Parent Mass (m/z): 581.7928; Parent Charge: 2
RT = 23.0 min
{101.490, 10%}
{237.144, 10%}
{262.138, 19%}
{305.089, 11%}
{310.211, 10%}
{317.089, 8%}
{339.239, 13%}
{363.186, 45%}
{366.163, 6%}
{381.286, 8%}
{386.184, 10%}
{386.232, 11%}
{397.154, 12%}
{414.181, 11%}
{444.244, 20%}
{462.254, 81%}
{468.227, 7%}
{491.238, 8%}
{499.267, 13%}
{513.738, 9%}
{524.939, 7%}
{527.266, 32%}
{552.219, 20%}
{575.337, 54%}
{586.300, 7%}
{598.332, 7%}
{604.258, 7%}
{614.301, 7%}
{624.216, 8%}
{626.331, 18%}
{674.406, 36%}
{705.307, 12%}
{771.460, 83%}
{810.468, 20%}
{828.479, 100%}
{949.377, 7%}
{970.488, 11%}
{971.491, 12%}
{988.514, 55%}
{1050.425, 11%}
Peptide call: SSC[+57.0215]GPVIVTDK (0.99)
Modified residues: carbamidomethylation on C3 | Bonds covered: 8 of 10 | Precursor neutral mass: 1161.571 Da | Residues the ladder does not order: D10-K11
Peak labels:
262.138	y_2
305.089	int SC[+57.0215]G
310.211	int PVI
317.089	b_3-H2O
363.186	y_3
386.232	y_7^2+
414.181	int C[+57.0215]GPV
444.244	y_4-H2O
462.254	y_4
575.337	y_5
674.406	y_6
771.460	y_7
810.468	y_8-H2O
828.479	y_8
971.491	y_9-NH3
988.514	y_9

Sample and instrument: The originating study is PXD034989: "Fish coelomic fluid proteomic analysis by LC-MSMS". Digestion of the proteins employed trypsin. What were the spectra measured on? timsTOF Pro.